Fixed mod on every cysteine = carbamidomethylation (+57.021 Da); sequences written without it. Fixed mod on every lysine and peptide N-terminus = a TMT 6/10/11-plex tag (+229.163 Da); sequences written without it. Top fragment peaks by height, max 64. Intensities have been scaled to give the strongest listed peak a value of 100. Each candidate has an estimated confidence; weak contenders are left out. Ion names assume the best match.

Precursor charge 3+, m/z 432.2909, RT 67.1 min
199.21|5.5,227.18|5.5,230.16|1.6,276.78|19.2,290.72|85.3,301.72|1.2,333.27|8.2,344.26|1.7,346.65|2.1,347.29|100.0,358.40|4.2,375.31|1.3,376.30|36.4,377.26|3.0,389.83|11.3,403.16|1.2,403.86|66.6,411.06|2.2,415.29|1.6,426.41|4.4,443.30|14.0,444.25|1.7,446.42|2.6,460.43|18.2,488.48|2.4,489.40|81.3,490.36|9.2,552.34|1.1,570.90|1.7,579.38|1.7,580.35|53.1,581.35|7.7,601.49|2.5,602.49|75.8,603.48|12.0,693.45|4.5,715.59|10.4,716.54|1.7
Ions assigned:
- 347.29: b4++
- 290.72: b3++
- 489.40: y2
- 602.49: y3
- 403.86: b5++
- 580.35: b3
- 376.30: y1
- 460.43: b6++
- 443.30: b2
- 603.48: y3 isotope
- 715.59: y4
- 490.36: y2 isotope
- 581.35: b3 isotope
- 693.45: b4
- 377.26: y1 isotope
- 344.26: b1
- 716.54: y4 isotope
- 444.25: b2 isotope
Interpretation: NVHILLK
Match probability: 99%
Modifications: only the fixed ones
Monoisotopic mass: 1293.8538 Da
Precursor error: -2.3 ppm
Protein's organism: Homo sapiens
Neutral mass: 1293.851 Da
Order taken from the database: none

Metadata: The sample under study is from Homo sapiens. Sample details: fraction: 2. enzyme=trypsin. Fragment spectra were generated by CID and measured on Orbitrap Fusion Lumos. The fragment scans are low resolution (about ±0.5 m/z).